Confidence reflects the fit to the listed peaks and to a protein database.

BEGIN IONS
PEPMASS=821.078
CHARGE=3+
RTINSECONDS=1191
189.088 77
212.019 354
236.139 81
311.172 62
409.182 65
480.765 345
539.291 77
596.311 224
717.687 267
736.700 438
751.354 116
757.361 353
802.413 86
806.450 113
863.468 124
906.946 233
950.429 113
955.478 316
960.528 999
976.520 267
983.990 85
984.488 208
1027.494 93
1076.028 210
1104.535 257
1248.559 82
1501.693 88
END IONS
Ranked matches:
#1 GPVGPSGPP[+15.9949]GKDGTSGHPGPIGPP[+15.9949]GPR: outside chance
Precursor neutral mass: 2460.212 Da
Fragment ions:
* 189.09 = TS internal
* 236.14 = b3-H2O
* 311.17 = b4
* 480.77 = y10²⁺
* 539.29 = y5
* 596.31 = y6
* 736.70 = y24³⁺
* 751.35 = b17²⁺
* 806.45 = y8
* 863.47 = y9
* 906.95 = y19²⁺
* 955.48 = y20²⁺
* 960.53 = y10
* 983.99 = y21²⁺
* 1027.49 = y22²⁺
* 1076.03 = y23²⁺
* 1104.54 = y24²⁺
* 1501.69 = b17

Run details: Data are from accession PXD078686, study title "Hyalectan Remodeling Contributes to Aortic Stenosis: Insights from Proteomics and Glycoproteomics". The sample derives from Homo sapiens. Human aortic valve leaflets from heart transplant donors (controls) and from patients with calcific aortic valve disease, the latter split into noncalcified and calcified regions, were profiled by extracellular matrix proteomics to study hyalectan remodelling. This dataset holds the guanidine hydrochloride (core matrisome) extracts. Conditions of this sample: material: aortic valve leaflet; extract: 4 M guanidine hydrochloride extract (core matrisome), deglycosylated. Proteins were subjected to digestion with trypsin. The peptide ions were fragmented by HCD; the mass spectrometer was Q Exactive HF.